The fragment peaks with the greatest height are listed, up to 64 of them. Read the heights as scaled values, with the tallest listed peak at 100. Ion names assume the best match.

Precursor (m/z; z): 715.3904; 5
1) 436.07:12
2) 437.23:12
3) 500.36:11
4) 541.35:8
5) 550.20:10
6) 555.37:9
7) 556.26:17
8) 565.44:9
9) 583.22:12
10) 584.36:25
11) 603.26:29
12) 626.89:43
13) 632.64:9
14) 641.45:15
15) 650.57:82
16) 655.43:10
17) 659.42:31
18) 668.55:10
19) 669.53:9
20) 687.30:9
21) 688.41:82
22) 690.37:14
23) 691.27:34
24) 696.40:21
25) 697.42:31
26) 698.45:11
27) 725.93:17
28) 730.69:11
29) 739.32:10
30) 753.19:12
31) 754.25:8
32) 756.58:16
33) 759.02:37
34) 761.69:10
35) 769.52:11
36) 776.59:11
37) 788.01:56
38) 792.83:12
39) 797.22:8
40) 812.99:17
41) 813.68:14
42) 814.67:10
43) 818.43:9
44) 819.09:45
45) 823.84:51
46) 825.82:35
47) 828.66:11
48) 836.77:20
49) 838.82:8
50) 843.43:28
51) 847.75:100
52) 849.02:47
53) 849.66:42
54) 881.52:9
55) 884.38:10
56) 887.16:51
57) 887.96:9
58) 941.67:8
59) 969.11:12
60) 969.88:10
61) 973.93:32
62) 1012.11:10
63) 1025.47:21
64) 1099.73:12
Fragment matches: {"500.36": "y4", "668.55": "y6", "739.32": "y7", "819.09": "y15^2", "626.89": "y18^3", "688.41": "y20^3", "759.02": "y22^3", "788.01": "y23^3", "825.82": "y24^3", "887.16": "y26^3", "973.93": "y28^3", "541.35": "b6", "655.43": "b7", "1099.73": "b11", "969.11": "b20^2", "650.57": "y19^3 or b13^2"}
Shortlist: {"SVDPAANPYLALSVLLAAGLDGIKNKLEAPAPIDR": "99%"}
PTMs: none
Theoretical neutral mass: 3571.9614 Da
Matched intensity: 38%
Protein match: Glutamine synthetase (glnA, P12425)
Location: 336-370
Organism: Bacillus subtilis
Measured neutral mass: 3571.916 Da
Residues the ladder does not order: S1-A6, P8-Y9, L10-A11, V14-L15, L16-A17, A18-L20, D21-E28, P30-A31, P32-R35

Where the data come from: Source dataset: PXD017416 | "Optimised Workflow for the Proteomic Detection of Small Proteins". Sample source (organism): Bacillus subtilis subsp. subtilis str. 168. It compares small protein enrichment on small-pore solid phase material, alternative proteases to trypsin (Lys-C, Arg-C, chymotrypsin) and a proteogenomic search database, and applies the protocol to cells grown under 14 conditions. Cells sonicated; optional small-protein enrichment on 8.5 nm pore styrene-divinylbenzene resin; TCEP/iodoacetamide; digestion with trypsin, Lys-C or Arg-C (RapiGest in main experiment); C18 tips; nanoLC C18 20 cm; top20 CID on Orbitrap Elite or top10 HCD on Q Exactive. Recorded for this sample: strain: 168 trp+; material: cells (intracellular proteins); extract: Arg-C digest; method: LTQ Orbitrap Elite, CID. Protein digestion was performed with trypsin. Fragmentation was carried out by CID. MS2 resolution: low (0.5 m/z tolerance).